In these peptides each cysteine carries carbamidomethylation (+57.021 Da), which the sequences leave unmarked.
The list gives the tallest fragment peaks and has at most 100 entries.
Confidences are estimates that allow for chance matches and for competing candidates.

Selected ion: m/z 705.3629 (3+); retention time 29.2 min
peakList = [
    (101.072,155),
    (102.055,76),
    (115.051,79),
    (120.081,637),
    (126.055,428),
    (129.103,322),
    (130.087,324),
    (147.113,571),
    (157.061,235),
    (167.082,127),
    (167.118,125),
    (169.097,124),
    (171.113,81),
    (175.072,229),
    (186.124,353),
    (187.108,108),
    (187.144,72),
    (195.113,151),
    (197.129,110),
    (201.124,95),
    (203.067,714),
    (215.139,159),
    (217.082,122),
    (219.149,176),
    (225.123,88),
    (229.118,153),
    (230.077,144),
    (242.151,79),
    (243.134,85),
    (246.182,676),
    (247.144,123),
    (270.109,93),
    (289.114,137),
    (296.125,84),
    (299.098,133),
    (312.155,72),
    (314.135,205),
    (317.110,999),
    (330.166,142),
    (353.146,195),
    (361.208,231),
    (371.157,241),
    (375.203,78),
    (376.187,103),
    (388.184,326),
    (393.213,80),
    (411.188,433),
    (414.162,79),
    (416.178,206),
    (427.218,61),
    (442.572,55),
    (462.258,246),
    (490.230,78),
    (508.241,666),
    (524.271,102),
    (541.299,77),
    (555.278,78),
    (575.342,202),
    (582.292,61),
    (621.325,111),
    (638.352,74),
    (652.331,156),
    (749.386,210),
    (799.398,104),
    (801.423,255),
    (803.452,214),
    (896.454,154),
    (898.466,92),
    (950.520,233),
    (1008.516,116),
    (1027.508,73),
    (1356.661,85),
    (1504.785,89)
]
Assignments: imm Q (101.072), imm E (102.055), imm F (120.081), y1-H2O (129.103), y1-NH3 (130.087), y1 (147.113), int(PP-CO) (167.118), a2 (175.072), int(LT-CO) (187.144), int(PP) (195.113), int(VP) (197.129), int(DL-CO) (201.124), b2 (203.067), int(LT) (215.139), int(TD) (217.082), int(FV-CO) (219.149), int(EL-H2O) (225.123), int(DL) (229.118), int(DN) (230.077), int(LQ) (242.151), int(EL) (243.134), y2 (246.182), int(FV) (247.144), a3 (289.114), int(PTD-H2O) (296.125), b3-H2O (299.098), int(TDL-H2O) (312.155), int(PTD) (314.135), b3 (317.110), int(TDL) (330.166), y3 (361.208), int(QFV) (375.203), int(FVE) (376.187), a4 (388.184), int(PPPT) (393.213), int(PPTD) (411.188), b4 (416.178), int(PTDL) (427.218), y4 (462.258), int(PPPTD) (508.241), int(PPTDL) (524.271), int(PTDLQ) (555.278), y5 (575.342), int(PPPTDL) (621.325), int(PPTDLQ) (652.331), y14^2 (801.423), y7 (803.452), y8 (950.520), y13 (1504.785)
Candidate: SDNVPPPTDLQFVELTDVK
Confidence: 99%
Molecular formula: C94H148N22O33
Theoretical neutral mass: 2113.0579 Da
Intensity explained: 77%
Backbone bonds with an ion: 12 of 18
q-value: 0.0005
From protein: Fibronectin (Fn1, P11276)
Protein's organism: Mus musculus

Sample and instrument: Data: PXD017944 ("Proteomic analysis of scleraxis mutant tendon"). The analysed material came from Mus musculus. Sample conditions: material: plantaris tendon; genotype: scleraxis mutant; treatment: mechanical overload; time: 7 days overload; extract: 4 M guanidine-HCl soluble fraction. The digest was prepared with trypsin. MS instrument: Q Exactive.